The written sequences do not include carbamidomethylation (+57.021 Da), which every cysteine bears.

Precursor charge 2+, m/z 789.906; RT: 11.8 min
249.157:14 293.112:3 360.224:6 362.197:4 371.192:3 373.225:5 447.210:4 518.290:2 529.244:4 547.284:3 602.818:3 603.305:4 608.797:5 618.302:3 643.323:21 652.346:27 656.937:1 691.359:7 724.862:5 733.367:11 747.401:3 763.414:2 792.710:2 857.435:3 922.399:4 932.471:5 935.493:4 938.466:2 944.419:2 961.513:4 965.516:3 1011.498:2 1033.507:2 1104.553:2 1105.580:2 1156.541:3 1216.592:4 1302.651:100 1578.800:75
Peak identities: 360.224 [y3]; 618.302 [y5]; 932.471 [y8]; 1033.507 [y9]; 1104.553 [y10]; 603.305 [y11^2]; 1302.651 [y12]; 733.367 [y13^2]; 961.513 [b9]; 857.435 [y7-H2O]; 643.323 [y12-NH3^2]; 724.862 [y13-NH3^2]; 249.157 [a2]; 1578.800 [precursor]; 371.192 [int(PTAT)]
Plausible peptides:
1) IYPTATGEKEENVK (almost certain)
Elemental formula: C69H111N17O25 | Calculated monoisotopic mass: 1577.7937 Da | Explained intensity: 72% | Cleavages seen: 8 of 13 | From protein: Tyrosine-protein phosphatase non-receptor type 12 (Ptpn12, P35831) | Species: Mus musculus | Residues the ladder does not order: G7-K9, N12-K14

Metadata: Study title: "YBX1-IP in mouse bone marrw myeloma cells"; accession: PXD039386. Organism(s): Mus musculus. Experimental condition: material: bone marrow myeloma cells; treatment: immunoprecipitation with anti-YBX1 antibody; extract: YBX1 immunoprecipitate, in-gel trypsin digest. The protease here was trypsin. Tandem mass spectra were obtained on Q Exactive HF by means of CID fragmentation.